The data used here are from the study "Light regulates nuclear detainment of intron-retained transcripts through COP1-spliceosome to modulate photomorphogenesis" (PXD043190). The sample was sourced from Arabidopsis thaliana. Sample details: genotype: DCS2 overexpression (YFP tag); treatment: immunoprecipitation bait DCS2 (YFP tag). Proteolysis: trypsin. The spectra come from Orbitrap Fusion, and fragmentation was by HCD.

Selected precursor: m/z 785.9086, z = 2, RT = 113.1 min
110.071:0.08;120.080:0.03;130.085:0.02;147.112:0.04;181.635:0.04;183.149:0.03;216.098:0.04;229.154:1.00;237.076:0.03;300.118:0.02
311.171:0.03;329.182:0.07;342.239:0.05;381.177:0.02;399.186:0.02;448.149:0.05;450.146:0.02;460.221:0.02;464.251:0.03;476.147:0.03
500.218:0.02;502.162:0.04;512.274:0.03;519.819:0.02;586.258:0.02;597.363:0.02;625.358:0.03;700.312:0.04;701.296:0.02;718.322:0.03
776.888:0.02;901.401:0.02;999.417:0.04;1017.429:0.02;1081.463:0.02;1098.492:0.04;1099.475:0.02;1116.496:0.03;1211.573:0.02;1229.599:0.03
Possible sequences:
1) NTLMGSNPDSVLLPL [almost certain]
Modified residues: none | Molecular formula: C68H115N17O23S | Matched intensity: 72% | Measured neutral mass: 1569.803 Da | Order taken from the database: N1-T2, G5-N7, P8-S10, P14-L15
Fragment ions: y2 (229.154) | y3 (342.239) | b2 (216.098) | b3 (329.182) | b4 (460.221) | b7 (718.322) | b10 (1017.429) | b11 (1116.496) | b3-H2O (311.171) | b5-NH3 (500.218) | b7-H2O (700.312) | b7-NH3 (701.296) | b10-H2O (999.417) | b11-H2O (1098.492) | b11-NH3 (1099.475) | b12-H2O (1211.573) | internal-PDS (300.118) | internal-PDSV (399.186) | internal-PDSVL (512.274) | internal-PDSVLL (625.358)